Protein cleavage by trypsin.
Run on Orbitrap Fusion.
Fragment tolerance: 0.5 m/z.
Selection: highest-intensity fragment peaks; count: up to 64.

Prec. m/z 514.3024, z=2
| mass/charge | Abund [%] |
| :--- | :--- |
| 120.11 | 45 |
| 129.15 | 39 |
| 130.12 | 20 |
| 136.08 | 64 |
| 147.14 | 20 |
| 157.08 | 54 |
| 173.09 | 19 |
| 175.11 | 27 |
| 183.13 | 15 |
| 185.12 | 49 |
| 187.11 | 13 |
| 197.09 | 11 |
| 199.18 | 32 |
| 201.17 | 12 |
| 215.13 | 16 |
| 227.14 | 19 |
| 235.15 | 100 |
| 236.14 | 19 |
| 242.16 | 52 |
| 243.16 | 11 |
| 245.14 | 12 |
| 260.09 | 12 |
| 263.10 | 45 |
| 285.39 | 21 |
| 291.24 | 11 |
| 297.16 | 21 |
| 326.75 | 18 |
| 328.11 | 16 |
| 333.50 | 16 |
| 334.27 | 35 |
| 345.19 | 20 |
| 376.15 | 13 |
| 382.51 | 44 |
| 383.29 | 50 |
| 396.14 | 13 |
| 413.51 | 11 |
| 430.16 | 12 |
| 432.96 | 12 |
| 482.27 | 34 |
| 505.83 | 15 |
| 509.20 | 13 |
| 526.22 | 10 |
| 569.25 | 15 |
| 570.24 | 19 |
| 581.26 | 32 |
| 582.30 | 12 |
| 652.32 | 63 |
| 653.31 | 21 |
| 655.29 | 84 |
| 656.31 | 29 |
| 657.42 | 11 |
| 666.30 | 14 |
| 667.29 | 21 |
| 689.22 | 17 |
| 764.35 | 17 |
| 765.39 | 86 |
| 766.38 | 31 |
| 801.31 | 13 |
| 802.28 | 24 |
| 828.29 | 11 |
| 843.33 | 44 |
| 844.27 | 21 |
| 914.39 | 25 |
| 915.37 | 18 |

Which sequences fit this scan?
LAGMPQGIIK (99%)

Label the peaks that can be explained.
- y1-H2O, 129.15
- y1, 147.14
- a2, 157.08
- b2, 185.12
- b3, 242.16
- y2, 260.09
- y6++, 328.11
- a4, 345.19
- y4, 430.16
- y6 or b7, 655.29
- y8, 843.33
- y8 isotope, 844.27
- y9, 914.39
- y9 isotope, 915.37

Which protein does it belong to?
Probable DNA mismatch repair protein Msh6 (Msh6, Q9VUM0, Drosophila melanogaster), residues 1129 to 1138.

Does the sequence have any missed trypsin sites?
Zero missed sites.

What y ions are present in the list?
y1, y2, y4, y6, y8 and y9.